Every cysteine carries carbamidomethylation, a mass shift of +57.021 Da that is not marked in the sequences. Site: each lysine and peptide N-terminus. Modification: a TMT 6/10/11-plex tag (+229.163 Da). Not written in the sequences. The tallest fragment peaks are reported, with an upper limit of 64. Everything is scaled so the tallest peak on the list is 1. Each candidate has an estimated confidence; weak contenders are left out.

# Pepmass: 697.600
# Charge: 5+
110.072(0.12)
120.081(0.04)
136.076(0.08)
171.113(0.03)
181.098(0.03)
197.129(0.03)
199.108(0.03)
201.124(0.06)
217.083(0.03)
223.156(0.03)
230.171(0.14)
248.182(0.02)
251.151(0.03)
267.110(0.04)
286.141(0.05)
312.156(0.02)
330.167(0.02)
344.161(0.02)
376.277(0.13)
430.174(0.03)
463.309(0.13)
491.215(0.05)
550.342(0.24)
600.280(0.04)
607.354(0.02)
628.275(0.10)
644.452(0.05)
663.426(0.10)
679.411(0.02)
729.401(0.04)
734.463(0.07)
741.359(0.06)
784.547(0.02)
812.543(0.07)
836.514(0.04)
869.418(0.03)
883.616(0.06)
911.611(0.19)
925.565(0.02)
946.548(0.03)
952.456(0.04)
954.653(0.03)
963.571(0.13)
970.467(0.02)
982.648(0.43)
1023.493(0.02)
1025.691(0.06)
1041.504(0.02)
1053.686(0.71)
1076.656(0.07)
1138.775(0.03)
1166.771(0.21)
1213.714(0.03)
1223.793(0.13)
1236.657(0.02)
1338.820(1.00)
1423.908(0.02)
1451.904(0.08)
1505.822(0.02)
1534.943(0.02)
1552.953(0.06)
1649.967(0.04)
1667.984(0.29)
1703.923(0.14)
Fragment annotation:
| m/z | ion |
|---|---|
| 376.277 | y1 |
| 463.309 | y2 |
| 550.342 | y3 |
| 663.426 | y4 |
| 734.463 | y5 |
| 963.571 | y7 |
| 1076.656 | y8 |
| 1213.714 | y9 |
| 1505.822 | y11 |
| 1703.923 | y13 |
| 644.452 | b2 |
| 812.543 | b4 |
| 911.611 | b5 |
| 982.648 | b6 |
| 1053.686 | b7 |
| 1166.771 | b8 |
| 1223.793 | b9 |
| 1338.820 | b10 |
| 1451.904 | b11 |
| 1552.953 | b12 |
| 1667.984 | b13 |
| 223.156 | y2-H2O^2 |
| 946.548 | y7-NH3 |
| 1534.943 | b12-H2O |
| 1649.967 | b13-H2O |
| 784.547 | a4 |
| 883.616 | a5 |
| 954.653 | a6 |
| 1025.691 | a7 |
| 1138.775 | a8 |
| 1423.908 | a11 |
| 171.113 | int AV |
| 181.098 | int PT-H2O |
| 199.108 | int PT |
| 201.124 | int LS |
| 217.083 | int TD |
| 251.151 | int HI |
| 267.110 | int EH |
| 286.141 | int LGD |
| 312.156 | int DLT-H2O |
| 330.167 | int DLT |
| 430.174 | int YEH |
| 491.215 | int PTYE |
| 628.275 | int PTYEH |
| 741.359 | int PTYEHI |
| 110.072 | imm H |
| 136.076 | imm Y |
| 230.171 | intact tag |
What it could be:
1) GKPAVAALGDLTDLPTYEHIQTALSSK (almost certain)
Modifications: only the fixed ones
Calculated mass: 3482.9593 Da
Backbone bonds with an ion: 21 of 26
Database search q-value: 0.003
Organism: Homo sapiens
Order taken from the database: G1-K2, P3-A4, P15-T16, Y17-E18, Q21-T22

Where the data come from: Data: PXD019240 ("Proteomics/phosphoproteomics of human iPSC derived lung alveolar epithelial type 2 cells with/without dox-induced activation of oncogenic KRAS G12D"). Sample organism: Homo sapiens. Conditions of this sample: strain: iPSC line with NKX2-1 GFP and SFTPC tdTomato reporters; material: iPSC-derived alveolar epithelial type 2 cells; genotype: doxycycline-inducible KRAS G12D in AAVS1; extract: whole proteome; tmt mix: doxycycline vs vehicle. The digestion used trypsin. Instrument = Q Exactive HF-X. Fragments with a clear isotope pattern were recalculated as singly charged ions.